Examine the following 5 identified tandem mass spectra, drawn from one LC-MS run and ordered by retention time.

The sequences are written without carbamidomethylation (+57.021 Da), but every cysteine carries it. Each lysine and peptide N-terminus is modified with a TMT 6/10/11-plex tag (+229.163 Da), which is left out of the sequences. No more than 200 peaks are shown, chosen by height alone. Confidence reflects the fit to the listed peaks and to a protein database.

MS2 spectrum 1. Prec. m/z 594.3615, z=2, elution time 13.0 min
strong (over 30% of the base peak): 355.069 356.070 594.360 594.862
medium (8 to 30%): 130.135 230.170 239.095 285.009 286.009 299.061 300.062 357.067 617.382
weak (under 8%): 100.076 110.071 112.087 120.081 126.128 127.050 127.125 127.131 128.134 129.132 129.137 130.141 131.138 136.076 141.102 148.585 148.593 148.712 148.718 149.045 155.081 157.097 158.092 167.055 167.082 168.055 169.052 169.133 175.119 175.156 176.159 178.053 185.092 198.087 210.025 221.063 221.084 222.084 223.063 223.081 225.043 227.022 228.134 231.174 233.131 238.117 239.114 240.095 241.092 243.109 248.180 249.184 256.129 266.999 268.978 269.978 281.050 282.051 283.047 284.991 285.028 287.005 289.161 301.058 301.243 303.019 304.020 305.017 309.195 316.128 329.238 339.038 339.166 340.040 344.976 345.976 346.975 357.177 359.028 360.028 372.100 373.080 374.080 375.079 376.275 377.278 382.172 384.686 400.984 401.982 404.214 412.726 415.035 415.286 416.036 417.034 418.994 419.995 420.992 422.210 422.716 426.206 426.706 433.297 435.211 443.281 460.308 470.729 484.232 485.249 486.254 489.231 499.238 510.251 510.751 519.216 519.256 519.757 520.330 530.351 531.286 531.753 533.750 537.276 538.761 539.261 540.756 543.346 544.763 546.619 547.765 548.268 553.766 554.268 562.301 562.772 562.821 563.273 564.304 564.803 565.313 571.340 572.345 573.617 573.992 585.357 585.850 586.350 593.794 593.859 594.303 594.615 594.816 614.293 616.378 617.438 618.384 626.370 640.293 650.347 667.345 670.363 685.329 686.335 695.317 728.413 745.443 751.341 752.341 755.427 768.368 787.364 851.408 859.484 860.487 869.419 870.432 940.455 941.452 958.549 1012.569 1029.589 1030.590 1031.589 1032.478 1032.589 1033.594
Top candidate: VNQPSGK
Est. probability: 90%
Also possible: none close
Formula: C46[13C]8H92N12[15N]2O15; Calculated mass: 1186.7076 Da; Mass error: +0.7 ppm; Bond coverage: 6 of 6; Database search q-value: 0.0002; Source protein: Dissimilatory-type sulfite reductase subunit alpha (dsrA, A0A6P1ZMT0); Order taken from the database: none
Ion assignments: reporter ion at 126.128 | reporter ion at 127.125 | reporter ion at 127.131 | reporter ion at 128.134 | reporter ion at 129.132 | reporter ion at 129.137 | reporter ion at 130.135 | reporter ion at 130.141 | reporter ion at 131.138 | tag ion at 230.170 | tag ion 13C at 231.174 | a1 at 301.243 | y4²⁺ at 309.195 | b1 at 329.238 | y1 at 376.275 | y1 13C at 377.278 | a2 at 415.286 | y2 at 433.297 | b2 at 443.281 | y3 at 520.330 | a3 at 543.346 | b3 at 571.340 | b3 13C at 572.345 | precursor-H2O²⁺ at 585.357 | precursor-NH3²⁺ at 585.850 | precursor-NH3²⁺ 13C at 586.350 | precursor²⁺ at 594.360 | precursor²⁺ 13C at 594.862 | y4 at 617.382 | y4 13C at 618.384 | y5-NH3 at 728.413 | y5 at 745.443 | b5 at 755.427 | y6 at 859.484 | y6 13C at 860.487

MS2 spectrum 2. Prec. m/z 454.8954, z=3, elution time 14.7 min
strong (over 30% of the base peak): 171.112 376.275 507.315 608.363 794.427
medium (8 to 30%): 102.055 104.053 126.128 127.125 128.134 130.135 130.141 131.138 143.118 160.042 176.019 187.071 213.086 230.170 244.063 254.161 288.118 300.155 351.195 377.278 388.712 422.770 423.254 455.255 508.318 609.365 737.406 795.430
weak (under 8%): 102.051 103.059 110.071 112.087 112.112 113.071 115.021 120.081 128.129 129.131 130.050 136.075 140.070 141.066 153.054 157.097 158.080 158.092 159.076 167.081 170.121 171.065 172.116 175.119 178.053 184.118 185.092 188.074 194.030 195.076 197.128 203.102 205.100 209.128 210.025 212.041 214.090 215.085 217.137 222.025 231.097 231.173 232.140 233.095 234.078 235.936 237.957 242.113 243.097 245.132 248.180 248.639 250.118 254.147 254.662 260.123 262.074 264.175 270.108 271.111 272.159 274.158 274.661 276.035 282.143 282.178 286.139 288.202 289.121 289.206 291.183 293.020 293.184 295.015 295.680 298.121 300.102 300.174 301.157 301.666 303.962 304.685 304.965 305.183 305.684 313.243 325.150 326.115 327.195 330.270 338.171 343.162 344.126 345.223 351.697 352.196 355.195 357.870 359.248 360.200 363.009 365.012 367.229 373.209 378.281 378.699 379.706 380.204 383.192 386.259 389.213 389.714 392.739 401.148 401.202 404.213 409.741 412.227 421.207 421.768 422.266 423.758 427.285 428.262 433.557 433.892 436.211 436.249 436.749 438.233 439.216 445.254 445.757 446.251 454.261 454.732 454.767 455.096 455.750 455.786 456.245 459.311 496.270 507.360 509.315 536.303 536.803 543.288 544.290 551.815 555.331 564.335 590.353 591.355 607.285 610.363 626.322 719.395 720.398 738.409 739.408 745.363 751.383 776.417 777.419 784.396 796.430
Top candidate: HELM[Oxidation]DM[Oxidation]LGR
Est. probability: 90%
Also possible: none close
Formula: C53[13C]4H96N15[15N]O18S2; Calculated mass: 1361.6634 Da; Mass error: +0.7 ppm; Bond coverage: 8 of 8; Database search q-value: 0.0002; Source protein: GTPase Era (era, A0A6P1ZP37); Order taken from the database: none
Ion assignments: immonium E at 102.055 | immonium E 13C at 103.059 | immonium M at 104.053 | immonium H at 110.071 | immonium R-NH3 at 112.087 | reporter ion at 126.128 | reporter ion at 127.125 | reporter ion at 128.129 | reporter ion at 128.134 | reporter ion at 129.131 | reporter ion at 130.135 | reporter ion at 130.141 | reporter ion at 131.138 | y1-NH3 at 158.092 | y1 at 175.119 | b1²⁺ at 184.118 | tag ion at 230.170 | tag ion 13C at 231.173 | y2 at 232.140 | b2²⁺ at 248.639 | b3²⁺ at 305.183 | b3²⁺ 13C at 305.684 | y3 at 345.223 | b1 at 367.229 | b4²⁺ at 378.699 | y4-CH4SO at 428.262 | b5²⁺ at 436.211 | b2 at 496.270 | y5-CH4SO at 543.288 | y5-CH4SO 13C at 544.290 | y5 at 607.285

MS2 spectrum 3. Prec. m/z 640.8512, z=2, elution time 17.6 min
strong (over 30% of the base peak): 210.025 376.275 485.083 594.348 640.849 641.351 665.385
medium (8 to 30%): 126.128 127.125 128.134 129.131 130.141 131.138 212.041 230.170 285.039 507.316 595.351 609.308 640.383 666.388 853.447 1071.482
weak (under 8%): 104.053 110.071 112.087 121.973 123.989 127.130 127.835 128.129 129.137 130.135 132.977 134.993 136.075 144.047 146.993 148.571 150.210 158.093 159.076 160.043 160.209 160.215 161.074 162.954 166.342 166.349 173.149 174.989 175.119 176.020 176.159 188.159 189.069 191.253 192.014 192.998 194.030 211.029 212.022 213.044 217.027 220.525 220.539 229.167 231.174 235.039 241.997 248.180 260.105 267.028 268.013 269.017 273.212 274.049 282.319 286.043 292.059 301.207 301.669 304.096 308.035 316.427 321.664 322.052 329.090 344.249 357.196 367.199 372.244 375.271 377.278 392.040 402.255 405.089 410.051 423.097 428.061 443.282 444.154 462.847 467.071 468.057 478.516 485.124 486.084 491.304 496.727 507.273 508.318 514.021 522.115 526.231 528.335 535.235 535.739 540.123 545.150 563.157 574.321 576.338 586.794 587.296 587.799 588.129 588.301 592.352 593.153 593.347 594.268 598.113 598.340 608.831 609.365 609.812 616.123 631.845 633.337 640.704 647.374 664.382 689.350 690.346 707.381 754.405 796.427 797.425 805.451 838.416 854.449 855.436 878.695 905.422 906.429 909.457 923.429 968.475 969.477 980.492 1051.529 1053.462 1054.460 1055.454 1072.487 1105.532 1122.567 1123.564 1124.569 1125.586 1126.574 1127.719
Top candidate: AAAMDTDK
Est. probability: 90%
Also possible: none close
Formula: C48[13C]8H95N11[15N]2O18S; Calculated mass: 1279.6848 Da; Mass error: +2.4 ppm; Bond coverage: 7 of 7; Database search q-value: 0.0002; Order taken from the database: none
Ion assignments: immonium M at 104.053 | reporter ion at 126.128 | reporter ion at 127.125 | reporter ion at 127.130 | reporter ion at 128.129 | reporter ion at 128.134 | reporter ion at 129.131 | reporter ion at 129.137 | reporter ion at 130.135 | reporter ion at 130.141 | reporter ion at 131.138 | tag ion at 230.170 | tag ion 13C at 231.174 | a1 at 273.212 | b1 at 301.207 | a2 at 344.249 | b2 at 372.244 | y1 at 376.275 | y1 13C at 377.278 | b3 at 443.282 | y2 at 491.304 | b4 at 574.321 | y3 at 592.352 | precursor-H2O²⁺ at 631.845 | precursor²⁺ at 640.849 | precursor²⁺ 13C at 641.351 | b5 at 689.350 | y4 at 707.381 | y5 at 838.416 | b7 at 905.422 | b7 13C at 906.429 | y6 at 909.457 | y7 at 980.492

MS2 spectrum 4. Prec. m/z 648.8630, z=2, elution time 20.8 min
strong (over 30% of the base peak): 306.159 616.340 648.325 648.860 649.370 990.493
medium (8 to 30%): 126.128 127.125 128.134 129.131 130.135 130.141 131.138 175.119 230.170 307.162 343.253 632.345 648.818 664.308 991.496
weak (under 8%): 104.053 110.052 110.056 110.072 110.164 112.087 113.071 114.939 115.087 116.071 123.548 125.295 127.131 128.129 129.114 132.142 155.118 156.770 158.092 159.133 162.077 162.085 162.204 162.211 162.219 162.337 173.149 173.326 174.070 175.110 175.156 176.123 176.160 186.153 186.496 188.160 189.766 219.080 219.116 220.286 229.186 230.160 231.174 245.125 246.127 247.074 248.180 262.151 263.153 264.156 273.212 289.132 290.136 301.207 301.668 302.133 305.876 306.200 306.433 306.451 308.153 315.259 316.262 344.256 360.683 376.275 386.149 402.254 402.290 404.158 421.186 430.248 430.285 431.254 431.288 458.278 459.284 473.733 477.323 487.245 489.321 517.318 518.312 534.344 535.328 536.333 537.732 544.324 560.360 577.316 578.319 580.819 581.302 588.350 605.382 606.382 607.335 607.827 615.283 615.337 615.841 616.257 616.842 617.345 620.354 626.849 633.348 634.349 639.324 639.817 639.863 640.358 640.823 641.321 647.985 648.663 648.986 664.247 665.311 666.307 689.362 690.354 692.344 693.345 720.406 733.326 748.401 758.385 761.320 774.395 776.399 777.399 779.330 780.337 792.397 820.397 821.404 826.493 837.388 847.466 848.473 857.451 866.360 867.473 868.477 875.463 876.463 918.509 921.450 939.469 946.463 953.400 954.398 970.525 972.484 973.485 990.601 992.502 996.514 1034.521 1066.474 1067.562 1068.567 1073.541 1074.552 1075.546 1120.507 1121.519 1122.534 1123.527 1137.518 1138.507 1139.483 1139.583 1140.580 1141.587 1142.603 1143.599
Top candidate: AEFDQTK
Est. probability: 90%
Also possible: none close
Formula: C52[13C]8H95N11[15N]2O18; Calculated mass: 1295.7127 Da; Mass error: -1.0 ppm; Bond coverage: 6 of 6; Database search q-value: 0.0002; Order taken from the database: none
Ion assignments: reporter ion at 126.128 | reporter ion at 127.125 | reporter ion at 127.131 | reporter ion at 128.129 | reporter ion at 128.134 | reporter ion at 129.131 | reporter ion at 130.135 | reporter ion at 130.141 | reporter ion at 131.138 | reporter ion 13C at 132.142 | tag ion at 230.170 | tag ion 13C at 231.174 | a1 at 273.212 | b1 at 301.207 | y1 at 376.275 | a2 at 402.254 | b2 at 430.248 | b2 13C at 431.254 | y2 at 477.323 | b3 at 577.316 | b3 13C at 578.319 | y3-NH3 at 588.350 | y3 at 605.382 | y3 13C at 606.382 | precursor-H2O²⁺ at 639.863 | precursor²⁺ at 648.860 | b4 at 692.344 | b4 13C at 693.345 | y4 at 720.406 | b5 at 820.397 | b5 13C at 821.404 | y5 at 867.473 | y5 13C at 868.477 | b6 at 921.450 | y6 at 996.514

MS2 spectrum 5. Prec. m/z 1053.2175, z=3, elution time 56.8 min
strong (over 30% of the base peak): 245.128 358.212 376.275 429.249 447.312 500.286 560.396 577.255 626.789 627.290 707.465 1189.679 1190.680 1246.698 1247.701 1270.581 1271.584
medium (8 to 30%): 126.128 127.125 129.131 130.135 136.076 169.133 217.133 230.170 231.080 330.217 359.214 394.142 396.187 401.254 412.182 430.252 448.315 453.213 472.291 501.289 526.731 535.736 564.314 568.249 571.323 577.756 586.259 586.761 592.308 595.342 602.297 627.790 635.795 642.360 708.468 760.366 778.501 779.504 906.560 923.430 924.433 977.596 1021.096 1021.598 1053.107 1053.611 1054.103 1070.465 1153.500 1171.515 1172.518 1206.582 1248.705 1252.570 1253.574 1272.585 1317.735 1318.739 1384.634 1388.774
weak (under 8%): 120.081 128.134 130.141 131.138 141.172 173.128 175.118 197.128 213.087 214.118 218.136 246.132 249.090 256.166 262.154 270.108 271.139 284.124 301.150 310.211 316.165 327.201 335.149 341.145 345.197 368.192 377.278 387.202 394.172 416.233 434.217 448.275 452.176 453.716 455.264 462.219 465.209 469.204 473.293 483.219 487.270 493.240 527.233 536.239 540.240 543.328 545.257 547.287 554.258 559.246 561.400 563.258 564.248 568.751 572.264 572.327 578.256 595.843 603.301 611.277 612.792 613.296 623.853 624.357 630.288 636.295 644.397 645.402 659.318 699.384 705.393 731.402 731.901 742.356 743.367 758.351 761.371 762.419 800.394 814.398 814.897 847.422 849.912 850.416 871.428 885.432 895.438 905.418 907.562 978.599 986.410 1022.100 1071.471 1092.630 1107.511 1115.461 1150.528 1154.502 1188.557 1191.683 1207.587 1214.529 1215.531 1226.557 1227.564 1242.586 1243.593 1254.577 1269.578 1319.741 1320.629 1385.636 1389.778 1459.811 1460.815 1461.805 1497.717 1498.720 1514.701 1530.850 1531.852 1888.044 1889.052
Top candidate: DAADGTYM[Oxidation]TVPFLAAAAGPDAQAFIAK
Est. probability: 99%
Also possible: none close
Formula: C137[13C]8H223N31[15N]2O43S; Calculated mass: 3156.6207 Da; Mass error: +3.1 ppm; Bond coverage: 25 of 26; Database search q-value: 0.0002; Order taken from the database: P11-F12
Ion assignments: immonium F at 120.081 | reporter ion at 126.128 | reporter ion at 127.125 | reporter ion at 128.134 | reporter ion at 129.131 | reporter ion at 130.135 | reporter ion at 130.141 | reporter ion at 131.138 | immonium Y at 136.076 | VP-CO internal at 169.133 | VP internal at 197.128 | PD internal at 213.087 | AAA internal at 214.118 | PF-CO internal at 217.133 | PF-CO internal 13C at 218.136 | tag ion at 230.170 | M[Oxidation]T-H2O internal at 231.080 | PF internal at 245.128 | PF internal 13C at 246.132 | M[Oxidation]T internal at 249.090 | LAA internal at 256.166 | GPD internal at 270.108 | AQA internal at 271.139 | PDA internal at 284.124 | LAAA internal at 327.201 | AGPD internal at 341.145 | b1 at 345.197 | PFL internal at 358.212 | PFL internal 13C at 359.214 | y1 at 376.275 | y1 13C at 377.278 | PDAQ internal at 412.182 | b2 at 416.233 | PFLA internal at 429.249 | PFLA internal 13C at 430.252 | y2 at 447.312 | y2 13C at 448.315 | PDAQA internal at 483.219 | b3 at 487.270 | PFLAA internal at 500.286 | PFLAA internal 13C at 501.289 | y3 at 560.396 | y3 13C at 561.400 | PFLAAA internal at 571.323 | PFLAAA internal 13C at 572.327 | y9²⁺ at 595.342 | y9²⁺ 13C at 595.843 | b4 at 602.297 | b4 13C at 603.301 | y10²⁺ at 623.853 | y10²⁺ 13C at 624.357 | PDAQAF internal at 630.288 | b5 at 659.318 | y4 at 707.465 | y4 13C at 708.468 | b6-H2O at 742.356 | b6 at 760.366 | b6 13C at 761.371 | y5 at 778.501 | y5 13C at 779.504 | a7 at 895.438 | b7-H2O at 905.418 | y6 at 906.560 | y6 13C at 907.562 | b7 at 923.430 | b7 13C at 924.433 | y7 at 977.596 | y7 13C at 978.599 | b8 at 1070.465 | b8 13C at 1071.471 | y8 at 1092.630 | b9-CH4SO at 1107.511 | b9-H2O at 1153.500 | b9-H2O 13C at 1154.502 | b9 at 1171.515 | b9 13C at 1172.518 | y9 at 1189.679 | y9 13C at 1190.680 | y9 13C2 at 1191.683 | b10-CH4SO at 1206.582 | b10-CH4SO 13C at 1207.587 | a10 at 1242.586 | a10 13C at 1243.593 | y10 at 1246.698 | y10 13C at 1247.701 | y10 13C2 at 1248.705 | b10-H2O at 1252.570 | b10-H2O 13C at 1253.574 | b10-H2O 13C2 at 1254.577 | b10 at 1270.581 | b10 13C at 1271.584 | b10 13C2 at 1272.585 | y11 at 1317.735 | y11 13C at 1318.739 | y11 13C2 at 1319.741 | y12 at 1388.774 | y12 13C at 1389.778 | y13 at 1459.811 | y13 13C at 1460.815 | b12 at 1514.701 | y14 at 1530.850 | y14 13C at 1531.852 | y17 at 1888.044 | y17 13C at 1889.052

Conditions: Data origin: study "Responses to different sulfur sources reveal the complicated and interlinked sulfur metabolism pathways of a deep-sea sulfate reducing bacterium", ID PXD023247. The sample material stems from Oceanidesulfovibrio marinus. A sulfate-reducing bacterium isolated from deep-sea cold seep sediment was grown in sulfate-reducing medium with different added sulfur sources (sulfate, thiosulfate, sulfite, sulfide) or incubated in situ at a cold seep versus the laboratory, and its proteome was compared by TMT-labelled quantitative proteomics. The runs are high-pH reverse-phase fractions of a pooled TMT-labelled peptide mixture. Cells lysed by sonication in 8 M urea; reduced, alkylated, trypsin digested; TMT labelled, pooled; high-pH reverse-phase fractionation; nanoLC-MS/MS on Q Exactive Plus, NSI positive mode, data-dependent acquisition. Recorded for this sample: run type: fraction series; strain: CS1; material: cells. The protease used was trypsin. Instrument: Q Exactive Plus; fragmentation: HCD.